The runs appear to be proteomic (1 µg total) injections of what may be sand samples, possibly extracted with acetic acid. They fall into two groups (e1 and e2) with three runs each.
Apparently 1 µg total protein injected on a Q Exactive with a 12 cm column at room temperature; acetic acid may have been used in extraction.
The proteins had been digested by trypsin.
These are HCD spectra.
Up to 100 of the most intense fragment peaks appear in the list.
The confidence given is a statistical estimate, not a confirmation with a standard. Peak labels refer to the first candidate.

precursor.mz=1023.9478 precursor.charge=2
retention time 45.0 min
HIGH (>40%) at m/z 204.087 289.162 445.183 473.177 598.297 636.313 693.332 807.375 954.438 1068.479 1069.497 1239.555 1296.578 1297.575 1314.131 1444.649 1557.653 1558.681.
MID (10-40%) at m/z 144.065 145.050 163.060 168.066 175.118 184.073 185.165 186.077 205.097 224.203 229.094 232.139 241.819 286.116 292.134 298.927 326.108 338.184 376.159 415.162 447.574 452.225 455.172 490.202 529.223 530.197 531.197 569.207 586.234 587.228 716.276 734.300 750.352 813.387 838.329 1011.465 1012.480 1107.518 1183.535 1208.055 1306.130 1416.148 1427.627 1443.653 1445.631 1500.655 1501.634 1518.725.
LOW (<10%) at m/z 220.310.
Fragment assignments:
y(1)+ +R	175.118
y(2)+ +G	232.139
y(3)+ +G	289.162
y(4)+ +Y	452.225
y(6)+ +PS	636.313
y(7)+ +G	693.332
y(8)+ +G	750.352
y(9)+ +G	807.375
y(10)+ +F	954.438
y(11)+ +G	1011.465
y(12)+ +G	1068.479
y(14)+ +GN	1239.555
y(15)+ +G	1296.578
y(16)+ +F	1443.653
y(17)+ +G	1500.655
y(18)+ +G	1557.653
b(5)+	376.159
b(6)+ +N	490.202
b(6)-NH3+	473.177
b(7)-H2O+	529.223
b(7)-NH3+	530.197
b(8)-H2O+	586.234
b(8)-NH3+	587.228
b(9)-NH3+	734.300
GF internal	205.097
GGN internal	229.094
GGNG internal	286.116
y(15)+ 13C	1297.575
y(16)+ 13C	1444.649
Matches:
#1 GGFGGNGGFGGNGGFGGGPSYGGR - 99%
Modified residues: none
Explained intensity: 54%
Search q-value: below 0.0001